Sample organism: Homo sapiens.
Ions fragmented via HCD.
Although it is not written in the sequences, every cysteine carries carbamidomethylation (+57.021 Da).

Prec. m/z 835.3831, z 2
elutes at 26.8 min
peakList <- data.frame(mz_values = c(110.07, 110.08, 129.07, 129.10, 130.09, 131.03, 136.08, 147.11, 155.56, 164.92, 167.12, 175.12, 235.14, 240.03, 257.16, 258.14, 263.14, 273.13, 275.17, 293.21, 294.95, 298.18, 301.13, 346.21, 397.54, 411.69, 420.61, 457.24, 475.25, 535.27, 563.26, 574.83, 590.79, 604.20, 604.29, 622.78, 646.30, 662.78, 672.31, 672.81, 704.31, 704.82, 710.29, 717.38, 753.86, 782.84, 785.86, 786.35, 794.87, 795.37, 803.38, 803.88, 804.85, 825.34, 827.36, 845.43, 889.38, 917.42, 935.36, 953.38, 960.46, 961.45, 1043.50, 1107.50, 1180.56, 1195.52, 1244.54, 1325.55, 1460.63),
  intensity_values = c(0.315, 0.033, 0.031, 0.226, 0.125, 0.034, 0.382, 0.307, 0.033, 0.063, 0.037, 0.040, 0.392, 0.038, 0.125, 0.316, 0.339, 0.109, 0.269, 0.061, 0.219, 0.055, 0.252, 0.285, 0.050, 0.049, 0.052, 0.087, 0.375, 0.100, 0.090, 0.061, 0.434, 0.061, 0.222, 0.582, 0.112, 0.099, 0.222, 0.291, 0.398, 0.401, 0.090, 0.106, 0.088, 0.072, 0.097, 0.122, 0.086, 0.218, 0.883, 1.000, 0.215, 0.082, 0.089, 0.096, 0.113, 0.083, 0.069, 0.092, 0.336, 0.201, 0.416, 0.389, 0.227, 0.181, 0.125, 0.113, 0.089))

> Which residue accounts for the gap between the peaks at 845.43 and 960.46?
Gap 115.03: aspartate (D), residue mass 115.03.

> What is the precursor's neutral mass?
1668.752 Da. Working: subtract the proton mass 1.00728 from the m/z, then multiply by 2.

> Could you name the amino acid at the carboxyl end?
Lysine, i.e. K.

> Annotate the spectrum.
147.11 y1
275.17 y2
346.21 y3
475.25 y4
604.29 y5
717.38 y6
845.43 y7
960.46 y8
1107.50 y9
1244.54 y10
622.78 y10++
704.31 y11++
785.86 y12++
263.14 b2
563.26 b4
710.29 b5
825.34 b6
953.38 b7
1195.52 b9
662.78 b10++
129.10 y1-H2O
130.09 y1-NH3
257.16 y2-H2O
258.14 y2-NH3
457.24 y4-H2O
1043.50 y9-CH4SO
1180.56 y10-CH4SO
590.79 y10-CH4SO++
672.31 y11-CH4SO++
646.30 b5-CH4SO
889.38 b7-CH4SO
935.36 b7-H2O
235.14 a2
535.27 a4
803.38 parent-CH4SO++
273.13 YH-CO internal
301.13 YH internal
110.07 Imm-H
136.08 Imm-Y
672.81 y11-CH4SO++ M+1
704.82 y11++ M+1
803.88 parent-CH4SO++ M+1

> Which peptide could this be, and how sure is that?
VYYHM[Oxidation]DQLEEAQK (99%)

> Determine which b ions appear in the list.
b2, b4, b5, b6, b7, b9 and b10.